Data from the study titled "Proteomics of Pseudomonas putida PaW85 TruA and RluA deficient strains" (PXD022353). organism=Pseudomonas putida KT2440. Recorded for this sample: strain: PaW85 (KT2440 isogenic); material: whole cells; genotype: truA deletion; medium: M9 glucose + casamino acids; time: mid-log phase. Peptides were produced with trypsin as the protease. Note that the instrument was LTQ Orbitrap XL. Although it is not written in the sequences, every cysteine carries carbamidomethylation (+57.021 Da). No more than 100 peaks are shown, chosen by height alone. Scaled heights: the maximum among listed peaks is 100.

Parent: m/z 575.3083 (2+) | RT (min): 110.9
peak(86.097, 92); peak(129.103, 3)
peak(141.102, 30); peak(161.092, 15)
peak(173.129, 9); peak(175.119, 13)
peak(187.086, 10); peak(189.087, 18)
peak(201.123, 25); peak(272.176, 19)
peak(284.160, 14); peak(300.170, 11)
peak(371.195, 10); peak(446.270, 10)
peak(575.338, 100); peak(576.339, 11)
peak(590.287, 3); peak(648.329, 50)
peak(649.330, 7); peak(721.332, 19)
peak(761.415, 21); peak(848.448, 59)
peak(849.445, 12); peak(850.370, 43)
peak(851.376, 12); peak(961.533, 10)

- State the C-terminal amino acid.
  Residue: arginine (R).

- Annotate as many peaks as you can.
  86.10 is imm L/I | 161.09 is a2 | 173.13 is int SL-CO | 175.12 is y1 | 189.09 is b2 | 201.12 is int SL | 284.16 is b3-H2O | 371.20 is b4-H2O | 446.27 is y4 | 648.33 is y6 | 649.33 is y6+i | 761.42 is y7 | 848.45 is y8 | 849.45 is y8+i | 961.53 is y9

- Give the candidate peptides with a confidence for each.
  TSLSISDSALR
Probability: 99%
Alternatives: none close